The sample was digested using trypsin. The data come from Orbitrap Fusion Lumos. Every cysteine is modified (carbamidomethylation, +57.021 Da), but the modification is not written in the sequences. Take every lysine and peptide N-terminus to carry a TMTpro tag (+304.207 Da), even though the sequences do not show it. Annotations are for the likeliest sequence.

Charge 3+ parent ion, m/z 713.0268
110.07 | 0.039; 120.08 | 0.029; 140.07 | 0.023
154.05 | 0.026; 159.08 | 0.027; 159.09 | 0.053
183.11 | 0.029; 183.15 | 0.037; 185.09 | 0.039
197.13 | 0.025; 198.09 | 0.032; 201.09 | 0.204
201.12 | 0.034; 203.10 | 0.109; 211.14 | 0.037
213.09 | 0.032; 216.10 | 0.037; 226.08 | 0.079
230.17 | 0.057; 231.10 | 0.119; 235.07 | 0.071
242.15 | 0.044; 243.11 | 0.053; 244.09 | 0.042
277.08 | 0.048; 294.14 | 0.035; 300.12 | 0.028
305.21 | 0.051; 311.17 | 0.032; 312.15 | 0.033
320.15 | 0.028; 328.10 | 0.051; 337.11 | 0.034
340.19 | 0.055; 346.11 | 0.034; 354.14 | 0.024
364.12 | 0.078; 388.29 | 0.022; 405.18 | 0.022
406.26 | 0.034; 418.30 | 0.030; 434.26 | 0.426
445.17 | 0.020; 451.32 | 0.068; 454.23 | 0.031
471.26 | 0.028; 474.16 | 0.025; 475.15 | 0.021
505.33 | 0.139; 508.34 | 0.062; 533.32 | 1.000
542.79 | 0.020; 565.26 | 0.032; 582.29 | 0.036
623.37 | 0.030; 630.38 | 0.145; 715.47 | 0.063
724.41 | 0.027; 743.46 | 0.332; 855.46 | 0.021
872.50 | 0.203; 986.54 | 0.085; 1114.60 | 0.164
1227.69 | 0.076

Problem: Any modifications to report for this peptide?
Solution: Yes: oxidation on M11.

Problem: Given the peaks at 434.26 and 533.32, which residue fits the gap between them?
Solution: Between the peaks lies a gap of 99.06, matching valine (V), for which the residue mass is 99.07.

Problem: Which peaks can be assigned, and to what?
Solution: 183.11: int(VT-H2O) | 183.15: int(PL-CO) | 197.13: int(VP) | 198.09: int(QS-H2O) | 201.09: y(2)-H2O | 201.12: int(VT) | 203.10: int(TE-CO) | 211.14: int(PL) | 213.09: int(TE-H2O) | 216.10: int(QS) | 226.08: int(EN-H2O) | 231.10: int(TE) | 235.07: int(SM(+15.99)) | 242.15: int(QL) | 243.11: int(NQ) | 244.09: int(EN) | 277.08: int(M(+15.99)E) | 305.21: tag ion | 320.15: y(3) | 340.19: int(PLE) | 346.11: int(SM(+15.99)E-H2O) | 364.12: int(SM(+15.99)E) | 406.26: a(1) | 434.26: b(1) | 454.23: int(PLEN) | 505.33: a(2) | 533.32: b(2) | 582.29: int(PLENQ) | 630.38: b(3) | 715.47: a(4) | 743.46: b(4) | 872.50: b(5) | 986.54: b(6) | 1114.60: b(7) | 1227.69: b(8)

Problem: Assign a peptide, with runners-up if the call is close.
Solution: EVPLENQLQSM(+15.99)EVTEA
Confidence: almost certain, 99%